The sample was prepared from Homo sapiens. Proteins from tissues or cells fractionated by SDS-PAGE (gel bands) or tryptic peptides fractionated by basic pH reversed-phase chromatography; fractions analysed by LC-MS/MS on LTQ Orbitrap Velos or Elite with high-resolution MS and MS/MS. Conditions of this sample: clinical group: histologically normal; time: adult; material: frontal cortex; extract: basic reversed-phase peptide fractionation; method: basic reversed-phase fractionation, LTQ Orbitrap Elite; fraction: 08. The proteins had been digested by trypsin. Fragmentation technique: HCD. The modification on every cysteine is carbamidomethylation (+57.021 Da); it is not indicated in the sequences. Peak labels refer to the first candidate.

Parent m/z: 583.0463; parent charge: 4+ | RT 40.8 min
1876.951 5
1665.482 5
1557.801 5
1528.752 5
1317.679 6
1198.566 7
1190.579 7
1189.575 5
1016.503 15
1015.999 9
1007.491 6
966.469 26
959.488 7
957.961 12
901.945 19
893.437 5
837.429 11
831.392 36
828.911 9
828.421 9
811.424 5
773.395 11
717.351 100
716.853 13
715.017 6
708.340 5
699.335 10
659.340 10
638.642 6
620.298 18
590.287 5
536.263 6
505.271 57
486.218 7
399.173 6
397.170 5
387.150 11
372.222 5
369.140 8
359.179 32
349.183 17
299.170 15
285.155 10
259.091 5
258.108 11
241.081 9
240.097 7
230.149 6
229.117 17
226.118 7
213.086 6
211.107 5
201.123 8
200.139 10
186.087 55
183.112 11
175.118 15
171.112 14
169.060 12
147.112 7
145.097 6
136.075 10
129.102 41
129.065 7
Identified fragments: 175.118: y1; 349.183: y3; 505.271: y5; 620.298: y6; 717.351: y7; 359.179: y7++; 831.392: y8; 959.488: y9; 1189.575: y11; 1317.679: y12; 659.340: y12++; 716.853: y13++; 773.395: y14++; 837.429: y15++; 901.945: y16++; 966.469: y17++; 1015.999: y18++; 171.112: b2; 299.170: b3; 699.335: y7-H2O; 708.340: y13-NH3++; 1528.752: y14-NH3; 828.421: y15-H2O++; 828.911: y15-NH3++; 893.437: y16-NH3++; 957.961: y17-NH3++; 1007.491: y18-NH3++; 186.087: int. GQ; 201.123: int. VE-CO; 211.107: int. VE-H2O; 213.086: int. PN(+0.98); 229.117: int. VE; 230.149: int. TK; 240.097: int. EQ-H2O; 241.081: int. EE-H2O; 258.108: int. EQ; 259.091: int. EE; 285.155: int. GQV; 369.140: int. EEQ-H2O; 387.150: int. EEQ; 486.218: int. QVEE; 1016.503: y18++ iso1; 1190.579: y11 iso1
Possible identities:
- IGQVEEQIDKETKNPN(+0.98)GVSSR - 0.99
Molecular formula: C96H161N29O38; Matched intensity: 79%; Bond coverage: 16 of 20; Neutral mass: 2328.156 Da; Residues the ladder does not order: I1-G2, E11-T12, G17-V18